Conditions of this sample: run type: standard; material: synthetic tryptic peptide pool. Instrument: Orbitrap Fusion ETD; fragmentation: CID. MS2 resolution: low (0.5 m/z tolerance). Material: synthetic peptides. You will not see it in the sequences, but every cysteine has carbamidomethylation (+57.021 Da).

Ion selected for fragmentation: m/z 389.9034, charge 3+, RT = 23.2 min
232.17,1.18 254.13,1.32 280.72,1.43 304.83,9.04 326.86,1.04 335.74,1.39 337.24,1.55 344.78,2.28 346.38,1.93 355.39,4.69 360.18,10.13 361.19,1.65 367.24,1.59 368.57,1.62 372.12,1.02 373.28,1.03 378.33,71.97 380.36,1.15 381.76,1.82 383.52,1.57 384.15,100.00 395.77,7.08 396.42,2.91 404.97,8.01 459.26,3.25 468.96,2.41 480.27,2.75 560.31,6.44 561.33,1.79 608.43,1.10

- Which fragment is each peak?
  - y3 +QGR, 360.18
- y4 +V, 459.26
- y5 +T, 560.31
- y6^2 +Q, 344.78
- b4, 480.27
- b5^2 +Q, 304.83
- b6^2 +T, 355.39
- b7^2 +V, 404.97
- b8^2 +Q, 468.96
- b7-H2O^2, 395.77
- precursor-H2O^3, 384.15
- y3+i, 361.19
- y5+i, 561.33

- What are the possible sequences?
  #1 RPLIQTVQGR | 99%

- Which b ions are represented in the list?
  b4, b5, b6, b7 and b8.

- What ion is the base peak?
  The ion precursor-H2O^3 accounts for m/z 384.15: the whole peptide after loss of water.